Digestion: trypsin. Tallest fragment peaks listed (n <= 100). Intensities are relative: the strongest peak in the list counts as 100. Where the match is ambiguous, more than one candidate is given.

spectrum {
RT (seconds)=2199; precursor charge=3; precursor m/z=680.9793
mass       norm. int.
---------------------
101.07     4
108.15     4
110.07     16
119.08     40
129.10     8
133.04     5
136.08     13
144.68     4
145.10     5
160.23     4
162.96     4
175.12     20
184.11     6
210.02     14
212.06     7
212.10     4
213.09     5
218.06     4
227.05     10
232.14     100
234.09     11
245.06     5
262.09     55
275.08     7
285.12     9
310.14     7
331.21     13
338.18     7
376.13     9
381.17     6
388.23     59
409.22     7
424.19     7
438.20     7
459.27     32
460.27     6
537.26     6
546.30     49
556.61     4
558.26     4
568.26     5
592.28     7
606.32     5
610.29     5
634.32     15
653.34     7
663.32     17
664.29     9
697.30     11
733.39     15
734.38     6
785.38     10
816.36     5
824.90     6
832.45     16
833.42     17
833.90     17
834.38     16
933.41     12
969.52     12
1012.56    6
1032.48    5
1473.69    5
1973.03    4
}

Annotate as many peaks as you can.
ion	m/z
y1 +R	175.12
y2 +G	232.14
y3 +V	331.21
y4 +G	388.23
y5 +A	459.27
y6 +S	546.30
y7 +C(triox)	697.30
b2 +TC(cam)	262.09
b3 +N	376.13
y13-18(2+)	634.32
a2	234.09
NP-28 internal	184.11
NP internal	212.10
PD internal	213.09
C(cam)N internal	275.08
PPD internal	310.14
PPDA internal	381.17
NPPD internal	424.19
PPDAG internal	438.20
PDAGPV internal	537.26
imm. H	110.07
imm. C(cam)	133.04

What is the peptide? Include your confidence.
{"TC(cam)NPPDAGPVVVHC(triox)SAGVGR": 0.90}

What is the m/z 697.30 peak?
It is y7 at m/z 697.30: the last 7 residues (CSAGVGR), charge 1+.

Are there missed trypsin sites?
No missed cleavages.

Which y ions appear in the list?
y1, y2, y3, y4, y5, y6 and y7.

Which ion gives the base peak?
m/z: 232.14 | Ion: y2 | Description: the last 2 residues (GR), charge 1+